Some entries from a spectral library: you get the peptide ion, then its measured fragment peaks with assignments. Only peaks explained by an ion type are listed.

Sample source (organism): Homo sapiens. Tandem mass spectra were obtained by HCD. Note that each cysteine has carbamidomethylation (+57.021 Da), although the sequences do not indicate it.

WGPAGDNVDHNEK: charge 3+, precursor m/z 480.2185
110.0723 8 Imm-H
127.0873 10 int GP-CO
129.1032 10 y1-H2O+
130.0662 40 y2-NH3++
130.0869 9 y1-NH3+
141.1034 9 int PA-CO
147.1136 11 y1+
155.0822 11 int GP
159.0928 100 Imm-W
169.0980 11 int PA
187.0896 4 y3-NH3++
226.1206 7 int GPA
244.1099 7 b2+
252.1097 6 int HN
258.1476 6 y2-H2O+
264.1325 5 y4++
341.1475 11 int PAGD
371.1798 6 y6++
390.1990 30 y3+
399.1842 21 y11+++
428.2044 10 y7++
474.5381 9 prec-NH3+++
514.2324 7 y9++
514.7297 8 y9++ isotope
527.2598 34 y4+
549.7445 8 y10++
598.2728 28 y11++
598.7745 38 y11++ isotope
618.2732 8 y12-NH3++
626.7889 52 y12++
642.2846 59 y5+
681.2643 9 b7-NH3+
855.3950 9 y7+
1098.4811 11 y10+
Confidence in the match: 99%

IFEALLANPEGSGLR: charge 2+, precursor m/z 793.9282
102.0554 11 Imm-E
120.0808 100 Imm-F
143.1178 9 int GL-CO
158.0918 8 y1-NH3+
171.1128 9 int GL
175.1194 45 y1+
185.1287 13 int AL
199.1073 8 int PE-CO
199.1806 11 int LL-CO
201.0870 9 int EA
212.1025 29 int NP
227.1030 8 int PE
227.1748 12 int LL
233.1647 45 a2+
261.1592 35 b2+
277.1181 19 int FE
298.2113 8 int ALL
314.1725 11 int EAL
348.1551 35 int FEA
390.2041 20 b3+
433.2447 9 a4+
461.2397 26 b4+
489.2802 27 y5+
698.3457 10 y7-NH3+
715.3724 56 y7+
812.3977 13 y8-NH3+
829.4155 38 y8+
900.4542 77 y9+
1013.5353 57 y10+
1126.6270 20 y11+
1197.6614 16 y12+
1326.7118 10 y13+
Confidence in the match: 99%

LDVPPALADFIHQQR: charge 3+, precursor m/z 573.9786
110.0716 4 Imm-H
120.0809 19 Imm-F
175.1201 8 y1+
201.1239 18 a2+
229.1189 45 b2+
282.1816 10 int PAL
310.1777 5 b3-H2O+
379.2339 6 int PPAL
431.2399 11 y3+
507.7632 8 y8++
568.2971 21 y4+
648.3509 44 y11++
696.8746 100 y12++
764.9006 6 b14-NH3++
828.4504 11 y6+
943.4756 9 y7+
944.4807 9 y7+ isotope
1014.5159 19 y8+
1198.6460 7 y10+
Confidence in the match: 99%

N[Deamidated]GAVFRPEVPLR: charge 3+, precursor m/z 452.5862
143.1177 18 int AV-CO
145.0607 15 a2+
171.1121 7 int AV
173.0553 28 b2+
175.1184 27 y1+
216.0969 6 a3+
228.1332 6 int GAV
244.0919 13 b3+
385.2583 13 y3+
433.7646 10 y7++
484.3247 15 y4+
507.2970 100 y8++
556.8315 76 y9++
592.3517 42 y10++
620.8585 22 y11++
710.4180 24 y6+
Confidence in the match: 99%